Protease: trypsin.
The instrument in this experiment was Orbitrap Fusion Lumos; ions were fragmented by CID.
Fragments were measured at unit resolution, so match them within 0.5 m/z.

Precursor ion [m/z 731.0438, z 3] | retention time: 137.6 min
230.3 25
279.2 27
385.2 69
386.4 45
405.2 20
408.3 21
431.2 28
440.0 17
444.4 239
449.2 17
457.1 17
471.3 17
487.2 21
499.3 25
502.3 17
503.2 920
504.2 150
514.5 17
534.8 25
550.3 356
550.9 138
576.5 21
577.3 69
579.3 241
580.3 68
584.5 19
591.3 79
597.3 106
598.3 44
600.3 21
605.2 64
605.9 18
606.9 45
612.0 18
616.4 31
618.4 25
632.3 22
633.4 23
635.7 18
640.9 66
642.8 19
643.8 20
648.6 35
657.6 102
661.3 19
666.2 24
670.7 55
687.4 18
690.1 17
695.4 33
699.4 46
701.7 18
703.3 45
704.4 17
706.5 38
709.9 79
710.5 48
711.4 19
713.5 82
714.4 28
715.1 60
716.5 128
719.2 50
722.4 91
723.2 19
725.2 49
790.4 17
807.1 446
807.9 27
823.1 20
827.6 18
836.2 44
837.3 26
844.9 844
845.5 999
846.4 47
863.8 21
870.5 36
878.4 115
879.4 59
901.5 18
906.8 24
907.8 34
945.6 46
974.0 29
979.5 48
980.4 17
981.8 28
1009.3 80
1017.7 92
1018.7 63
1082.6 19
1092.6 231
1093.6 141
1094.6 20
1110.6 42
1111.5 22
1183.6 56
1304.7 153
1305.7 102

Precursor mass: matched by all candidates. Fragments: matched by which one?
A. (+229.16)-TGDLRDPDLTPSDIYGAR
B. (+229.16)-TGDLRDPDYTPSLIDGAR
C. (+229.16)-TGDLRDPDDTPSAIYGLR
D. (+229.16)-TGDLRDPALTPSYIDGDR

A

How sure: 0.99
Explained peaks: 444.4 is b(6) 2+ | 503.2 is b(3) | 504.2 is b(3) 13C | 550.3 is b(8) 2+ | 579.3 is y(5) | 580.3 is y(5) 13C | 606.9 is b(9) 2+ | 616.4 is b(4) | 657.6 is b(10) 2+ | 710.5 is y(13) 2+ | 807.1 is b(13) 2+ | 844.9 is y(15) 2+ | 870.5 is b(6)-NH3 | 878.4 is y(8) | 879.4 is y(8) 13C | 979.5 is y(9) | 980.4 is y(9) 13C | 1009.3 is b(17) 2+ | 1092.6 is y(10) | 1093.6 is y(10) 13C | 1304.7 is y(12) | 1305.7 is y(12) 13C